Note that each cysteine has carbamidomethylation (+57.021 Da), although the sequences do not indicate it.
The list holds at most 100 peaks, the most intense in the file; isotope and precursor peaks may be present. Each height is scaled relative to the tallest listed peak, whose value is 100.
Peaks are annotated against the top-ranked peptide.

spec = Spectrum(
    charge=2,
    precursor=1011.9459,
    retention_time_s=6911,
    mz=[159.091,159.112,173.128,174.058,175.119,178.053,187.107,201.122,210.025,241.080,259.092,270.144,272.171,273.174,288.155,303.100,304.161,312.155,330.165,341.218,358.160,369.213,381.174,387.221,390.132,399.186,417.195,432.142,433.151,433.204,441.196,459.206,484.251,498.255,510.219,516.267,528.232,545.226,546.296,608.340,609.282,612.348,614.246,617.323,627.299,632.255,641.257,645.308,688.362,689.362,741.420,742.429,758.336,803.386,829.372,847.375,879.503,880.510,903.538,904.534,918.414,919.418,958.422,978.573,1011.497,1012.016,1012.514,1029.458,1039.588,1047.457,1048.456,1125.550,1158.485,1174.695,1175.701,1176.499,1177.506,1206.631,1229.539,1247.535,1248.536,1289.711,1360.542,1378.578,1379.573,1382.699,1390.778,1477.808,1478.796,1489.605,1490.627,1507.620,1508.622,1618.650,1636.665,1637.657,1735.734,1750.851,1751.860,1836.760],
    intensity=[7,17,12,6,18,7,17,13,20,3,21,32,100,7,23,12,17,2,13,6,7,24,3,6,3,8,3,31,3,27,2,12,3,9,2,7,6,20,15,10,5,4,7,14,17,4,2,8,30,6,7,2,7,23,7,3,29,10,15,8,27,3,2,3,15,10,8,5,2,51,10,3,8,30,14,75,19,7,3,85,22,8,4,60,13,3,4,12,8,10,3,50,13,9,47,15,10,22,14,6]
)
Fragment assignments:
mz,ion
175.119,y1 +R
304.161,y2 +E
433.204,y3 +E
617.323,y5 +AI
688.362,y6 +A
803.386,y7 +D
918.414,y8 +D
1047.457,y9 +E
1176.499,y10 +E
1247.535,y11 +A
1378.578,y12 +M
1507.620,y13 +E
1636.665,y14 +E
1735.734,y15 +V
1836.760,y16 +T
187.107,b2 +SV
288.155,b3 +T
387.221,b4 +V
516.267,b5 +E
645.308,b6 +E
1158.485,y10-H2O
1489.605,y13-H2O
1618.650,y14-H2O
270.144,b3-H2O
369.213,b4-H2O
498.255,b5-H2O
627.299,b6-H2O
758.336,b7-H2O
829.372,b8-H2O
958.422,b9-H2O
159.112,a2
173.128,int(VT-CO)
201.122,int(VT)
241.080,int(EE-H2O)
259.092,int(EE)
312.155,int(TVE-H2O)
330.165,int(TVE)
358.160,int(VEE)
390.132,int(EEM)
459.206,int(TVEE)
689.362,y6 iso1
919.418,y8 iso1
1048.456,y9 iso1
1177.506,y10 iso1
1248.536,y11 iso1
1379.573,y12 iso1
1508.622,y13 iso1
1637.657,y14 iso1
Match: SVTVEEMAEEDDAAIEER
Confidence in the match: 0.99
Other candidates: nothing close
Mods: none
Theoretical neutral mass: 2021.8735 Da
Precursor error: +1.8 ppm
Order not fixed by the main ion series: S1-V2, A14-I15

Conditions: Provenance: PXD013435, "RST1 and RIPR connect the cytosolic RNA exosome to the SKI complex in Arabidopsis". organism=Arabidopsis thaliana. Sample details: strain: Col-0; material: flower buds. Peptides were produced with trypsin as the protease. Run on Q Exactive.